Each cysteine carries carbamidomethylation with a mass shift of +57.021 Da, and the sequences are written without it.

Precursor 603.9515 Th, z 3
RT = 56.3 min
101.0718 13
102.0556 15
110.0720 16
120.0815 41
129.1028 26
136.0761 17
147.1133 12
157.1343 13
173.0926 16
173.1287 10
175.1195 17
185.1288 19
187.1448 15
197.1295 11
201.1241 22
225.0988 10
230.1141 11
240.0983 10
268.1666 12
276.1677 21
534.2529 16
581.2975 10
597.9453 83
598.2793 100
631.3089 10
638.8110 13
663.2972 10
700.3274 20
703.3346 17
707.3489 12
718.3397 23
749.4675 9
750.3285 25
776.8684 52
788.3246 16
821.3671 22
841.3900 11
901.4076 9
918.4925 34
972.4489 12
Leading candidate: QEFEDRLAASEEETR - 99%
Calculated monoisotopic mass: 1808.8177 Da
Precursor error: +8.3 ppm
Matched intensity: 67%
Bonds covered: 11 of 14
Protein's organism: Homo sapiens
Neutral mass: 1808.833 Da
Peak annotations: a1+ = 101.0718, imm(E) = 102.0556, imm(F) = 120.0815, internal LA-CO = 157.1343, y1+ = 175.1195, internal LA = 185.1288, a2+ = 230.1141, b2-H2O+ = 240.0983, y2+ = 276.1677, y4+ = 534.2529, y10++ = 581.2975, p-H2O+++ = 597.9453, p-NH3+++ = 598.2793, y11++ = 638.8110, y5+ = 663.2972, y12++ = 703.3346, y6+ = 750.3285, y13++ = 776.8684, b6-NH3+ = 788.3246, y7+ = 821.3671, y14++ = 841.3900, b7-NH3+ = 901.4076, b8-NH3+ = 972.4489

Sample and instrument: The sample was sourced from Homo sapiens. Experimental condition: strain: SH-SY5Y; material: cells; genotype: tetracycline-inducible TrkA expression, induced; treatment: NGF, unstimulated control (SILAC mix); method: Q Exactive, triple SILAC labelling; extract: TrkA interactome pull-down; silac time points: 0, 5, 10 min. Protease used: trypsin. Ions fragmented via HCD.